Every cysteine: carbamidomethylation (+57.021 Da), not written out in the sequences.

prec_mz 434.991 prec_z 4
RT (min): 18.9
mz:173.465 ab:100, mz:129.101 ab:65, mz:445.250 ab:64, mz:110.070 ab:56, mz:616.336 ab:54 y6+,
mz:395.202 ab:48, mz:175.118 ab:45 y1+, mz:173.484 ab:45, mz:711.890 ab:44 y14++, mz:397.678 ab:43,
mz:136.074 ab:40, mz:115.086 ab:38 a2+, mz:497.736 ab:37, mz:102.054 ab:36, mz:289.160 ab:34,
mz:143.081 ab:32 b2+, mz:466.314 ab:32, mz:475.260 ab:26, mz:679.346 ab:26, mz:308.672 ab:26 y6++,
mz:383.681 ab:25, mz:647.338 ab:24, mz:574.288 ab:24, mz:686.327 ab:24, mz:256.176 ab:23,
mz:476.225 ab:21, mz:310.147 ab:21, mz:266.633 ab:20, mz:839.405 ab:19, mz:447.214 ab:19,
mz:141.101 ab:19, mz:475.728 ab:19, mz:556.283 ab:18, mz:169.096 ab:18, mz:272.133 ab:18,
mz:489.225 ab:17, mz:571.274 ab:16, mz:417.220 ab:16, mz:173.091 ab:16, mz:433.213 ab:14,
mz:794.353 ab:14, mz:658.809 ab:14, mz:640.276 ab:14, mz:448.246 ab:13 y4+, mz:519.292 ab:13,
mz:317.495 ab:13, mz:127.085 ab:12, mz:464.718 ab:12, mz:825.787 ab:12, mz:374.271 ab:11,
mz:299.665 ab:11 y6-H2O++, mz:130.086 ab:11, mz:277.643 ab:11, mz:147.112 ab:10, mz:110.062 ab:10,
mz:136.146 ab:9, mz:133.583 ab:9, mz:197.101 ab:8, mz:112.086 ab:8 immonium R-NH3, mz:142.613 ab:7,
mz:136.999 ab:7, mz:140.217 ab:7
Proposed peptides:
1) AAATPARPAADKPATATR, probability 90%
Monoisotopic mass: 1735.9329 Da; Backbone bonds with an ion: 5 of 17; Stretches of unproven order: A3-T4, P5-K12, P13-A14, T15-T17

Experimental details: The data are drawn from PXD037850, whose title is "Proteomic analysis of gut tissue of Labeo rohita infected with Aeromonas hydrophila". The material is from Labeo rohita. Sample details: material: intestine tissue; treatment: vehicle (PBS injection); time: 48 hours post infection. The enzyme used for digestion was trypsin. These are HCD spectra acquired on Orbitrap Fusion.